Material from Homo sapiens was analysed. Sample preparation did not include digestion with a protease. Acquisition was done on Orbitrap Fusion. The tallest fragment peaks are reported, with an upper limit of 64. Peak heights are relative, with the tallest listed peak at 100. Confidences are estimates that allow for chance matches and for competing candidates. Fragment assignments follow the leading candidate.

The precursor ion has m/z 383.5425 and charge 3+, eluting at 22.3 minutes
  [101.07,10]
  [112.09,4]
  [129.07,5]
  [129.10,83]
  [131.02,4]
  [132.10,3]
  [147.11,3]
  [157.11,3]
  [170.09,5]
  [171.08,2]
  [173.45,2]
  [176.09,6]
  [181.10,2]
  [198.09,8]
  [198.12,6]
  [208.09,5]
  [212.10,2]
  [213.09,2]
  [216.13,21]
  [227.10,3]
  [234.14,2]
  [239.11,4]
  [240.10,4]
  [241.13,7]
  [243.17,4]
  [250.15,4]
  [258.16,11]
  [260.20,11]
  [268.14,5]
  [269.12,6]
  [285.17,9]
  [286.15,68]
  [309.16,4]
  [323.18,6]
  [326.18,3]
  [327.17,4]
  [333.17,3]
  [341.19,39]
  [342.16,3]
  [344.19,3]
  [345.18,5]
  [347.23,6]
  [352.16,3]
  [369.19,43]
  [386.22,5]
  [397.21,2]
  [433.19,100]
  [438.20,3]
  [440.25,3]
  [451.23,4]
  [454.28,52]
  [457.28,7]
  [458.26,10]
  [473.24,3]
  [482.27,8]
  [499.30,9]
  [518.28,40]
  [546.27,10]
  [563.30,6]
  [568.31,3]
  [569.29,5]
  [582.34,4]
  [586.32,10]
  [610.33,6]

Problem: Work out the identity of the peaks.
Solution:
y1 +I 132.10
y2 +K 260.20
y3 +S 347.23
b2 +RE 286.15
b3 +M(+15.99) 433.19
b4 +L 546.27
y2-NH3 243.17
y4-H2O 457.28
y4-NH3 458.26
y5-NH3 586.32
b2-H2O 268.14
b2-NH3 269.12
b3-CH4SO 369.19
b3-H2O++ 208.09
b4-CH4SO 482.27
b5-CH4SO 610.33
a2 258.16
a4 518.28
QSK-H2O internal 326.18
QSK internal 344.19
imm. Q 101.07
imm. R-NH3 112.09

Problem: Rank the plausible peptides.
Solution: REM(+15.99)LQQSKI 99%